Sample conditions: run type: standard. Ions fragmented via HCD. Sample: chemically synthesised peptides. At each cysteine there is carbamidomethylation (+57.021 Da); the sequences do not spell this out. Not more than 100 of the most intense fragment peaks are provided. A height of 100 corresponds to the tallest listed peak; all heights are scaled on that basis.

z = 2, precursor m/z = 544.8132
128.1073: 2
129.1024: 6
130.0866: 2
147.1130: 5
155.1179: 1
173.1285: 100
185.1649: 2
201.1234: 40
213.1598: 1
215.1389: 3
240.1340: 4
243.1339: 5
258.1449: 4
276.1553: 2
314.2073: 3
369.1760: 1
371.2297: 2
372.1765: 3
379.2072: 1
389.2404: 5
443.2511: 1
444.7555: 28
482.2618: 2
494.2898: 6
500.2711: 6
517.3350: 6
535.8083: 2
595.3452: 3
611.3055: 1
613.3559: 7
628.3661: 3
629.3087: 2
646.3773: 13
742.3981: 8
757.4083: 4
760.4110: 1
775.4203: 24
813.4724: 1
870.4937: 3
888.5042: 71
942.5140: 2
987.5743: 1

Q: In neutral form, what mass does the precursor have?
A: 1087.612 Da = 2 × (m/z − 1.00728).

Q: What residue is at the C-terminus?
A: K, lysine.

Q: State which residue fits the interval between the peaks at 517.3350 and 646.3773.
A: Difference 129.0423, in line with glutamate (E) (residue mass 129.0426).

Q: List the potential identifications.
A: TVLEEKLEK (high, 99%)

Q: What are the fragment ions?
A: 173.1285 -> a2, 888.5042 -> y7, 201.1234 -> b2, 444.7555 -> y7 2+, 775.4203 -> y6, 646.3773 -> y5, 500.2711 -> internal LEEK, 129.1024 -> y1-H2O, 494.2898 -> y8 2+, 517.3350 -> y4, 147.1130 -> y1, 389.2404 -> y3, 243.1339 -> internal LE, 258.1449 -> y2-H2O, 757.4083 -> y6-H2O, 314.2073 -> b3, 372.1765 -> internal LEE, 215.1389 -> internal LE-CO, 870.4937 -> y7-H2O, 628.3661 -> y5-H2O, 130.0866 -> y1-NH3, 276.1553 -> y2, 535.8083 -> parent-H2O 2+, 371.2297 -> y3-H2O, 185.1649 -> internal VL-CO, 942.5140 -> b8, 987.5743 -> y8, 813.4724 -> b7, 379.2072 -> y6-H2O 2+, 213.1598 -> internal VL, 443.2511 -> b4

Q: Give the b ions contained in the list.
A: b2, b3, b4, b7 and b8.

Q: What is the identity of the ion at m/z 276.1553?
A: The ion at m/z 276.1553 is y2, corresponding to the last 2 residues (EK), charge 1+.